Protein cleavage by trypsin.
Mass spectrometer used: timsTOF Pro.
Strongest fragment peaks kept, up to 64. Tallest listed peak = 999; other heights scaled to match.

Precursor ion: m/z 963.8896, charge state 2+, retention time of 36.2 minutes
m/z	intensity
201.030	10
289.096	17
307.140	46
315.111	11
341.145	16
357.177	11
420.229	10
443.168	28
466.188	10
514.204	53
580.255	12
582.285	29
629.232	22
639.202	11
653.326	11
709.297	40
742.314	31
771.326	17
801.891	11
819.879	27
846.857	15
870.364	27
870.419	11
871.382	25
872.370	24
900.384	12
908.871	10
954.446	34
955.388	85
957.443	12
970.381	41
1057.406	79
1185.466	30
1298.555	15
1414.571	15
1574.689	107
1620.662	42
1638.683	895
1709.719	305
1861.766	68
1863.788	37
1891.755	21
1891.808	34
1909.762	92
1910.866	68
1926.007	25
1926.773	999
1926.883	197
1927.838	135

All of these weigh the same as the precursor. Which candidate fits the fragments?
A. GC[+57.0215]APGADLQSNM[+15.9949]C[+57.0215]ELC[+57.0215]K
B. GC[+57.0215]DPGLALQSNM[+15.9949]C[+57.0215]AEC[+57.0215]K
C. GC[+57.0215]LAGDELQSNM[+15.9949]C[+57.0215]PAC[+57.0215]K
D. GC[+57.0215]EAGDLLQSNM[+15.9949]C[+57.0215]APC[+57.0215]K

Option A. b and y ion matches: 17 for A, 3 for B, 3 for C and 3 for D.

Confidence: secure
Interpreted peaks: 289.096 (b3) | 307.140 (y2) | 341.145 (int(PGAD)) | 357.177 (int(DLQ)) | 420.229 (y3) | 443.168 (b5) | 514.204 (b6) | 582.285 (int(PGADLQ)) | 629.232 (b7) | 709.297 (y5) | 742.314 (b8) | 771.326 (y13^2+) | 846.857 (y15-NH3^2+) | 870.364 (b9) | 955.388 (precursor-NH3^2+) | 970.381 (y7) | 1057.406 (y8) | 1185.466 (y9) | 1298.555 (y10) | 1574.689 (y14-CH4SO) | 1620.662 (b15) | 1638.683 (y14) | 1709.719 (y15) | 1926.773 (precursor)